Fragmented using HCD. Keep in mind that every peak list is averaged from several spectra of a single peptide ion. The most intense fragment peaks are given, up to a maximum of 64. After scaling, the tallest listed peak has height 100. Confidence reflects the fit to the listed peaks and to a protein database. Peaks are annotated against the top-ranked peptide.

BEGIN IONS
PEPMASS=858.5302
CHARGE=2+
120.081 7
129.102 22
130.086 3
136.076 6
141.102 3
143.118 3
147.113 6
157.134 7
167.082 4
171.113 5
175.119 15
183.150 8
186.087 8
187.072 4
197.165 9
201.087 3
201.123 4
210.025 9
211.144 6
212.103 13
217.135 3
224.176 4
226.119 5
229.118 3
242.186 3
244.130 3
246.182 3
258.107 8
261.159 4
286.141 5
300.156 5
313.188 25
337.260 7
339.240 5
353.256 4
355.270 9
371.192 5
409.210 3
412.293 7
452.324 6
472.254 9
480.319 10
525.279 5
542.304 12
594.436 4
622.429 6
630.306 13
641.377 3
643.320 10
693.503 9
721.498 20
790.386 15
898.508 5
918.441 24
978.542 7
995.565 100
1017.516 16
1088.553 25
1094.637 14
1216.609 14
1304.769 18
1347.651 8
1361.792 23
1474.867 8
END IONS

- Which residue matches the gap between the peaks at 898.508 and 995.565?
  It works out to 97.057, which fits proline (P) (residue mass 97.053).

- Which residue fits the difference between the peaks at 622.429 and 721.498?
  The residue matching the gap of 99.069 is valine (V), residue mass 99.068.

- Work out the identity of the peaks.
  int(LG-CO)	143.118
int(LG)	171.113
y1	175.119
int(PI-CO)	183.150
int(TV)	201.123
int(PI)	211.144
int(PN)	212.103
b2-H2O	224.176
b2	242.186
b3-H2O	337.260
b3	355.270
b4	412.293
y5-NH3	525.279
y5	542.304
a6	594.436
b6	622.429
y6	641.377
a7	693.503
b7	721.498
y9	898.508
y10-NH3	978.542
y10	995.565
y11	1094.637
y13	1304.769
y14	1361.792
y15	1474.867

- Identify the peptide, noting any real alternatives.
  KLLGPIVPGTVVPNGVR
Assignment confidence: very strong